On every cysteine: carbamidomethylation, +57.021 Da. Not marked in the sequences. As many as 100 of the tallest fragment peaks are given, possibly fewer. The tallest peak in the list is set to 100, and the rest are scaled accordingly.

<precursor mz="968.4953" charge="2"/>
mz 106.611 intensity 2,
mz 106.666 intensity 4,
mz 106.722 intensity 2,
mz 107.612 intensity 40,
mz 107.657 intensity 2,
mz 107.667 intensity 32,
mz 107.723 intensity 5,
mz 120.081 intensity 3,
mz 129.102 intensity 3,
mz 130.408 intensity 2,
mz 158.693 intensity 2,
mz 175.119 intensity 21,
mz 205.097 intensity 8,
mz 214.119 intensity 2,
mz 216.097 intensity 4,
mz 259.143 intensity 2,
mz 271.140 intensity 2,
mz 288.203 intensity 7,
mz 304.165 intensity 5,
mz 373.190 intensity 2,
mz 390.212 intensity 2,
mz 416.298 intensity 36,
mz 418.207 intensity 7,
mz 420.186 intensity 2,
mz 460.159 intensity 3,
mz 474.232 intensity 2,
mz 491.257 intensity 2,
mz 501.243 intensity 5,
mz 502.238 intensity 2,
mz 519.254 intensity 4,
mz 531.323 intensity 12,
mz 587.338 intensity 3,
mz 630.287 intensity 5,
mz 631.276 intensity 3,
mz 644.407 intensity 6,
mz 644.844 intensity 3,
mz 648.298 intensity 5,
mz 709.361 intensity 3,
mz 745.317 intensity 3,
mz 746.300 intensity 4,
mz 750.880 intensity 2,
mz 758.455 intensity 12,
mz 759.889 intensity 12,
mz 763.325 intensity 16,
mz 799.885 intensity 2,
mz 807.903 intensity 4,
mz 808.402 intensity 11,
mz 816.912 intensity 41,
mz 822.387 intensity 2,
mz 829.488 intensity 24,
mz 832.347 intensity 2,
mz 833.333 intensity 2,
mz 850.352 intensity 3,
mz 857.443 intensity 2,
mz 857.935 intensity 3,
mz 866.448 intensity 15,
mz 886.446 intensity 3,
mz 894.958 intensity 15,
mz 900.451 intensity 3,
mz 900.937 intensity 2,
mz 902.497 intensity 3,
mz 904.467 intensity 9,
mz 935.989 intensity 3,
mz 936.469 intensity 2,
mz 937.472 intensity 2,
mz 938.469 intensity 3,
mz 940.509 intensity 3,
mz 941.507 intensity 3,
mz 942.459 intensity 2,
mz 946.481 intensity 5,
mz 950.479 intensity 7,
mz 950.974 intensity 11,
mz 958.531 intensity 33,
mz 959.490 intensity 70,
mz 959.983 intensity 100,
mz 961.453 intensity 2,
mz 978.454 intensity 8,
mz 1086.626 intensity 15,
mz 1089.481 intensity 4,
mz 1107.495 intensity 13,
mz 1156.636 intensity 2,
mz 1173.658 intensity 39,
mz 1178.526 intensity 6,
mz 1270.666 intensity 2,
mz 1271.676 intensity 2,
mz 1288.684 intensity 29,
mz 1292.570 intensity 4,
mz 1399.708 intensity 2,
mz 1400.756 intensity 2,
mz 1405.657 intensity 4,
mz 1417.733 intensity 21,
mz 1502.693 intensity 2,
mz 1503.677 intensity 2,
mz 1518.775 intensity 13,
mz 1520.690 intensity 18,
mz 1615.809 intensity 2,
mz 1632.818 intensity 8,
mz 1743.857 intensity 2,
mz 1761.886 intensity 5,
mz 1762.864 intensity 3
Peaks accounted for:
120.081 → F immonium
175.119 → y1
205.097 → b2
214.119 → internal VN
216.097 → internal NT
271.140 → internal GVN
288.203 → y2
304.165 → b3
390.212 → a4
416.298 → y3
418.207 → b4
491.257 → a5
501.243 → b5-H2O
519.254 → b5
531.323 → y4
587.338 → y10^2
630.287 → b6-H2O
631.276 → b6-NH3
644.407 → y5
644.844 → y11^2
648.298 → b6
709.361 → y12^2
745.317 → b7-H2O
746.300 → b7-NH3
750.880 → y13-H2O^2
758.455 → y6
759.889 → y13^2
763.325 → b7
807.903 → y14-H2O^2
808.402 → y14-NH3^2
816.912 → y14^2
829.488 → y7
832.347 → b8-H2O
833.333 → b8-NH3
850.352 → b8
857.443 → y15-H2O^2
857.935 → y15-NH3^2
866.448 → y15^2
886.446 → y16-NH3^2
894.958 → y16^2
941.507 → y8-NH3
958.531 → y8
959.490 → p-H2O^2
959.983 → p-NH3^2
978.454 → b9
1086.626 → y9
1089.481 → b10-H2O
1107.495 → b10
1156.636 → y10-NH3
1173.658 → y10
1178.526 → b11
1270.666 → y11-H2O
1271.676 → y11-H2O isotope
1288.684 → y11
1292.570 → b12
1399.708 → y12-H2O
1405.657 → b13
1417.733 → y12
1518.775 → y13
1520.690 → b14
1632.818 → y14
1743.857 → b16-H2O
Putative IDs: {"FGVNTEDSKEANIDKLR": "99%"}
PTMs: none | Molecular formula: C82H134N24O30 | Calculated mass: 1934.9698 Da | Intensity explained: 80% | Bond coverage: 16 of 16 | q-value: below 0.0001 | Organism: Bacteroides intestinalis | Precursor neutral mass: 1934.976 Da

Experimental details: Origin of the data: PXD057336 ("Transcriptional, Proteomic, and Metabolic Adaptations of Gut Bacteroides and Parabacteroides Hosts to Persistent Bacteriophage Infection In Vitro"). enzyme=trypsin. MS/MS on Orbitrap Exploris 480, fragmentation by HCD.